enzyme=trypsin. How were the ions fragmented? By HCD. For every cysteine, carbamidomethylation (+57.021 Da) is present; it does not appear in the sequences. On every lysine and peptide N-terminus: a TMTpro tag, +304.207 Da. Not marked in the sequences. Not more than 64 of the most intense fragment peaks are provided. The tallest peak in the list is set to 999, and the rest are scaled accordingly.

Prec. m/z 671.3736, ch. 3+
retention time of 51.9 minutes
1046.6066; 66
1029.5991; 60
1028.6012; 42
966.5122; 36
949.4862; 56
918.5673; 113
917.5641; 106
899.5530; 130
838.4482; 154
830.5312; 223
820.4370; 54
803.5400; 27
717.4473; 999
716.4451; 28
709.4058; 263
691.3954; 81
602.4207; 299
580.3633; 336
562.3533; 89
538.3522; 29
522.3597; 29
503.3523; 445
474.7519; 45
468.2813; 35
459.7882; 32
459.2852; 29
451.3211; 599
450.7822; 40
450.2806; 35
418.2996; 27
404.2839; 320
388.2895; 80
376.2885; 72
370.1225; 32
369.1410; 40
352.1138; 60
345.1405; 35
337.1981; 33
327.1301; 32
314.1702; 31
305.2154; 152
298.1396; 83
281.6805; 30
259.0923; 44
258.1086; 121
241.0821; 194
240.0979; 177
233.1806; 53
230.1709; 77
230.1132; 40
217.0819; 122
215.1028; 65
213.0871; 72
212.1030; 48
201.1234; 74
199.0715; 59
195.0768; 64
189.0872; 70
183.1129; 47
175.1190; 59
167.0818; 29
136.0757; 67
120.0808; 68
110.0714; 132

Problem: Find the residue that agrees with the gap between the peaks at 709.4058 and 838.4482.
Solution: The spacing comes out at 129.0424. That corresponds to glutamate (E), residue mass 129.0426.

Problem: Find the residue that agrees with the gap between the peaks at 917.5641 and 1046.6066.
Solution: A difference of 129.0425 is observed; it matches glutamate (E), residue mass 129.0426.

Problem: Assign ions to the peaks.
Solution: y1+ at 451.32, y2+ at 580.36, y3+ at 709.41, y4+ at 838.45, y5+ at 966.51, b1+ at 404.28, b2+ at 503.35, b3+ at 602.42, b4+ at 717.45, b5+ at 830.53, b6+ at 917.56, b7+ at 1046.61, y2-H2O+ at 562.35, y2-H2O++ at 281.68, y3-H2O+ at 691.40, y4-H2O+ at 820.44, y5-NH3+ at 949.49, y5-H2O++ at 474.75, b6-H2O+ at 899.55, b7-H2O+ at 1028.60, a1+ at 376.29, LS-H2O internal at 183.11, SE-CO internal at 189.09, SE-H2O internal at 199.07, LS internal at 201.12, VD internal at 215.10, SE internal at 217.08, EQ-CO internal at 230.11, EQ-H2O internal at 240.10, EE-H2O internal at 241.08, EQ internal at 258.11, EE internal at 259.09, VVD internal at 314.17, SEQ-H2O internal at 327.13, SEQ internal at 345.14, cleaved tag at 305.22, b6+ isotope at 918.57

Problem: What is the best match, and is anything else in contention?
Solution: VVVDLSEQEEEK - firm, 99%

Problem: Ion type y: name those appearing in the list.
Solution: y1, y2, y3, y4 and y5.

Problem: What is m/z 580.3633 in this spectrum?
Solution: The peak at m/z 580.3633 is assigned to y2+, which represents the last 2 residues (EK), charge 1+.

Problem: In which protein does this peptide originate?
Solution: tRNA (guanine(26)-N(2))-dimethyltransferase (TRMT1, Q9NXH9), residues 115 to 126.